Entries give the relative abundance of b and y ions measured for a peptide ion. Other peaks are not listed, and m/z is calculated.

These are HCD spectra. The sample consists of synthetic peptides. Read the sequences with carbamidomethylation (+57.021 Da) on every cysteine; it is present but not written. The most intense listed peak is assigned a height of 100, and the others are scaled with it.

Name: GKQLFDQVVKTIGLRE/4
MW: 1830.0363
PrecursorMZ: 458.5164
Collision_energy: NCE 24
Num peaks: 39
148.060 1 y1+
186.124 9 b2+
237.637 4 y4++
287.671 6 b5++
294.179 1 y5++
304.162 3 y2+
305.859 1 y8+++
314.182 4 b3+
338.882 4 y9+++
344.703 1 y6++
345.184 11 b6++
381.568 5 y10+++
408.751 14 y7++
409.214 5 b7++
415.571 1 b11+++
417.246 4 y3+
419.910 7 y11+++
427.266 23 b4+
458.285 100 y8++
468.933 10 y12+++
474.267 40 y4+
506.628 2 y13+++
507.819 64 y9++
549.314 1 y14+++
571.848 34 y10++
574.335 10 b5+
587.351 6 y5+
592.012 1 y15+++
622.854 12 b11++
629.362 43 y11++
688.399 12 y6+
689.362 9 b6+
702.896 4 y12++
707.906 1 b13++
816.494 3 y7+
817.420 5 b7+
915.562 1 y8+
916.489 1 b8+
1015.557 1 b9+

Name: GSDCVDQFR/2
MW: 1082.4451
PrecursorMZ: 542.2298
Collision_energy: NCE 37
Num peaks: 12
145.061 12 b2+
175.119 22 y1+
260.088 5 b3+
283.140 1 y4++
322.187 18 y2+
412.690 3 y6++
420.118 3 b4+
450.246 55 y3+
565.273 100 y4+
664.341 68 y5+
824.372 40 y6+
939.399 20 y7+

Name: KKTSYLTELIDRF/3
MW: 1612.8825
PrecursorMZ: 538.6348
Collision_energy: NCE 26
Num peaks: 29
129.102 5 b2++
166.086 8 y1+
257.197 1 b2+
275.653 8 y4++
304.674 1 b5++
322.187 8 y2+
332.195 17 y5++
361.216 17 b6++
396.716 4 y6++
411.740 22 b7++
437.214 46 y3+
445.277 1 b4+
447.240 21 y7++
476.261 49 b8++
503.782 3 y8++
532.803 54 b9++
550.298 100 y4+
589.345 12 b10++
608.340 9 b5+
646.858 2 b11++
663.382 62 y5+
721.424 26 b6+
724.909 5 b12++
743.401 2 y12++
792.425 36 y6+
822.472 11 b7+
893.473 28 y7+
951.515 14 b8+
1064.599 5 b9+

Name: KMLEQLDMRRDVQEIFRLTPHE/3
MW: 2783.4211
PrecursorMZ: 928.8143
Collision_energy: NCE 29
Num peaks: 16
148.060 21 y1+
285.119 21 y2+
382.172 39 y3+
502.269 7 b4+
651.344 10 b10++
708.858 100 b11++
820.431 16 y13++
858.439 43 b7+
886.943 15 b14++
899.473 14 y7+
964.002 54 y15++
1012.557 11 y8+
1021.515 11 y16++
1141.600 9 y9+
1368.727 12 y11+
1483.754 9 y12+

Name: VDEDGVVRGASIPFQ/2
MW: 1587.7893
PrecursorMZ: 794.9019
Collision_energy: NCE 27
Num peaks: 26
147.076 23 y1+
215.103 2 b2+
294.145 12 y2+
344.145 1 b3+
391.198 98 y3+
459.172 1 b4+
504.282 3 y4+
516.194 1 b5+
543.265 1 b11++
591.314 1 y5+
599.807 1 b12++
615.262 1 b6+
648.333 2 b13++
719.372 1 y7+
870.432 2 b8+
875.473 3 y8+
927.453 1 b9+
974.542 5 y9+
998.490 4 b10+
1073.610 1 y10+
1085.522 7 b11+
1130.632 2 y11+
1198.606 100 b12+
1245.659 1 y12+
1374.701 1 y13+
1442.727 10 b14+

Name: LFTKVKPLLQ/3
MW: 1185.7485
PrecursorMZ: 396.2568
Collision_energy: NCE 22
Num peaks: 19
147.076 60 y1+
260.160 6 y2+
261.160 36 b2+
362.207 4 b3+
407.763 2 b7++
413.281 7 y7++
463.805 39 y8++
464.305 37 b8++
470.297 6 y4+
490.302 1 b4+
520.847 25 b9++
537.340 100 y9++
589.371 5 b5+
598.392 6 y5+
697.461 11 y6+
717.466 1 b6+
814.519 5 b7+
825.556 3 y7+
927.603 28 b8+

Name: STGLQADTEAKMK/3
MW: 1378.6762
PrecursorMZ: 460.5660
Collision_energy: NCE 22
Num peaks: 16
147.113 2 y1+
189.087 18 b2+
246.108 1 b3+
278.153 1 y2+
354.191 4 y6++
359.193 1 b4+
447.223 6 y8++
477.285 3 y4+
567.795 6 y10++
596.306 100 y11++
606.328 1 y5+
646.829 10 y12++
707.376 3 y6+
822.403 4 y7+
893.440 6 y8+
1021.498 2 y9+

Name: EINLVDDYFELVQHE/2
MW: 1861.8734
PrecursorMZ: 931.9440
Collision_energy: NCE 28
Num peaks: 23
148.060 1 y1+
243.134 15 b2+
285.119 28 y2+
357.177 86 b3+
413.178 27 y3+
470.261 46 b4+
512.246 29 y4+
569.329 12 b5+
625.330 23 y5+
684.356 2 b6+
754.373 19 y6+
799.383 2 b7+
810.881 1 y13++
901.441 27 y7+
962.447 2 b8+
1064.505 18 y8+
1109.515 3 b9+
1179.532 20 y9+
1238.558 1 b10+
1294.559 100 y10+
1393.627 56 y11+
1506.711 11 y12+
1620.754 8 y13+

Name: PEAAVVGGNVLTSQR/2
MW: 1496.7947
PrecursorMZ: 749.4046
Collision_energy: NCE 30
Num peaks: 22
175.119 10 y1+
227.103 49 b2+
298.140 68 b3+
303.178 2 y2+
369.177 90 b4+
390.210 6 y3+
468.245 64 b5+
491.257 14 y4+
567.314 16 b6+
604.341 11 y5+
624.335 4 b7+
681.357 2 b8+
703.410 5 y6+
817.453 5 y7+
874.474 20 y8+
931.496 100 y9+
1030.564 88 y10+
1129.632 29 y11+
1195.632 3 b13+
1200.670 18 y12+
1271.707 18 y13+
1400.749 6 y14+

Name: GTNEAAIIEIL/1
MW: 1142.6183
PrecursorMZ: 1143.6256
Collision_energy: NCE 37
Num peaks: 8
132.102 11 y1+
159.076 20 b2+
273.119 33 b3+
402.162 50 b4+
473.199 49 b5+
544.236 100 b6+
657.320 42 b7+
770.404 16 b8+

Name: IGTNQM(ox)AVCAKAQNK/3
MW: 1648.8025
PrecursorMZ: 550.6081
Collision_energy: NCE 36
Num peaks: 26
131.081 7 y2++
147.113 16 y1+
171.113 40 b2+
261.156 34 y2+
272.160 4 b3+
330.195 3 y6++
386.203 3 b4+
389.214 15 y3+
410.211 29 y7++
459.745 22 y8++
460.251 72 y4+
495.263 25 y9++
514.262 12 b5+
568.781 22 y10++
588.346 33 y5+
632.810 12 y11++
659.383 45 y6+
661.297 9 b6+
689.832 12 y12++
732.334 3 b7+
740.356 4 y13++
768.867 18 y14++
819.414 100 y7+
918.483 37 y8+
989.520 44 y9+
1136.555 14 y10+

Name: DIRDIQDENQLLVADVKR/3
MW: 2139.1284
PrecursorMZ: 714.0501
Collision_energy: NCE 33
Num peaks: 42
175.119 23 y1+
201.645 1 y3++
229.118 5 b2+
250.627 1 b4++
259.158 1 y4++
294.677 5 y5++
303.214 5 y2+
307.169 1 b5++
344.211 12 y6++
371.198 3 b6++
385.219 8 b3+
400.753 10 y7++
402.282 30 y3+
428.712 6 b7++
457.295 4 y8++
493.233 9 b8++
500.246 9 b4+
517.309 20 y4+
521.324 2 y9++
550.254 21 b9++
578.346 2 y10++
588.346 74 y5+
613.330 23 b5+
614.284 58 b10++
642.867 1 y11++
670.826 14 b11++
687.415 99 y6+
700.381 1 y12++
727.368 1 b12++
741.389 37 b6+
776.902 1 b13++
800.499 100 y7+
856.416 26 b7+
913.583 34 y8+
919.468 1 b16++
985.458 25 b8+
1041.641 5 y9+
1099.501 17 b9+
1155.684 3 y10+
1227.560 20 b10+
1340.644 7 b11+
1453.728 3 b12+